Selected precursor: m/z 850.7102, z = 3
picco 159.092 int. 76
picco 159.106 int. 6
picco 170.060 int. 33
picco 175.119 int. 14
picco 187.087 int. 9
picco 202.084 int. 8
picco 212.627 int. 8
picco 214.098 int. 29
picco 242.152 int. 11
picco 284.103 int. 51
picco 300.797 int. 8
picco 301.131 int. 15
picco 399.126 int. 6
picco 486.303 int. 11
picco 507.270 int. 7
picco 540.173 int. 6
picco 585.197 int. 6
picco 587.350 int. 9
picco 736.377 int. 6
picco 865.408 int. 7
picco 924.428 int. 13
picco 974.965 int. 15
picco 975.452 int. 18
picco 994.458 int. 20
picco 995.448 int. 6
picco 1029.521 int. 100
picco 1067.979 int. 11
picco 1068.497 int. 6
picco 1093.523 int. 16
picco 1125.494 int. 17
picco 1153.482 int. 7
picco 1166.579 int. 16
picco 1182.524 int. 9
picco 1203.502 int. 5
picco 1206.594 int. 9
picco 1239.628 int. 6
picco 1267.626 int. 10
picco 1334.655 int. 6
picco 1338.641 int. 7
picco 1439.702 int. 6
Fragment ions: 175.119 y1 +R, 486.303 y4 +PLT, 587.350 y5 +T, 1029.521 y9, 1166.579 y10 +H, 1267.626 y11 +T, 1338.641 y12 +A, 1439.702 y13 +T, 924.428 y16^2+ +FTC[Carbamidomethyl], 974.965 y17^2+ +T, 1067.979 y19^2+ +GE, 1125.494 y20^2+ +N[Deamidated], 1182.524 y21^2+ +N, 301.131 b2 +WN, 284.103 b2-NH3, 399.126 b3-NH3, 585.197 b5-NH3, 159.092 immonium W
Ranking:
1. WNN[Deamidated]GETFTC[Carbamidomethyl]TATHPESETPLTR (prob. 98%)
Modifications: deamidation on N3 and carbamidomethylation on C9; Calculated monoisotopic mass: 2549.1129 Da; Backbone bonds with an ion: 13 of 21; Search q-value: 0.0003; Organism: Rattus norvegicus

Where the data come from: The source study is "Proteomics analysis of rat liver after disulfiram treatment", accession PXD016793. Sample origin: Rattus norvegicus. Conditions of this sample: strain: Sprague-Dawley; material: liver; treatment: none (standard diet alone); dose: 0 mg/kg body weight; medium: standard diet; time: 12 weeks. Digest: trypsin. Fragmentation by HCD; spectra measured on Q Exactive.